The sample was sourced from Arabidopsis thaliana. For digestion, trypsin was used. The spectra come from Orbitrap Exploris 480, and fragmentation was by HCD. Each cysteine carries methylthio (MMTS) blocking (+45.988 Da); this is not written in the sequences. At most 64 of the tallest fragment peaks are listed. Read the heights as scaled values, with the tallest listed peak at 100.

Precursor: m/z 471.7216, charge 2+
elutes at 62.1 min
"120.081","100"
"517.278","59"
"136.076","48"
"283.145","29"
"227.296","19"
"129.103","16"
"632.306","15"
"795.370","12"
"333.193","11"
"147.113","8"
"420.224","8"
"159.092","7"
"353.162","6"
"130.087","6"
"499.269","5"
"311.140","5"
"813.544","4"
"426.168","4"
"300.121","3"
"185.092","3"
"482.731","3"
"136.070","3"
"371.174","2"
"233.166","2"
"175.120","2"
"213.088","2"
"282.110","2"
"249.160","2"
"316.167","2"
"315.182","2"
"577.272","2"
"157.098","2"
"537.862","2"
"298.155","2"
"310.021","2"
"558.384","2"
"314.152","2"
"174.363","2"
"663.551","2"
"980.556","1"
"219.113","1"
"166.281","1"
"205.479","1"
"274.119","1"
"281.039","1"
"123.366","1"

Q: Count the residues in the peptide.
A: 7 residues long.

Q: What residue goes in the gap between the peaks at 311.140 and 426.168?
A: The gap comes to 115.028. The residue that fits is aspartate (D), residue mass 115.027.

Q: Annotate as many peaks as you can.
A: 120.081 -> Imm-F, 517.278 -> y4, 136.076 -> Imm-Y, 283.145 -> a2, 129.103 -> y1-H2O, 632.306 -> y5, 795.370 -> y6, 333.193 -> y2, 147.113 -> y1, 420.224 -> y3, 159.092 -> Imm-W, 353.162 -> PSW-H2O internal, 130.087 -> y1-NH3, 499.269 -> y4-H2O, 311.140 -> b2, 426.168 -> b3, 300.121 -> DPS internal, 185.092 -> PS internal, 371.174 -> PSW internal, 213.088 -> DP internal, 282.110 -> DPS-H2O internal, 316.167 -> y2-NH3, 315.182 -> y2-H2O, 157.098 -> PS-CO internal, 274.119 -> SW internal

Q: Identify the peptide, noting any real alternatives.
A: FYDPSWK
Reliability: 99%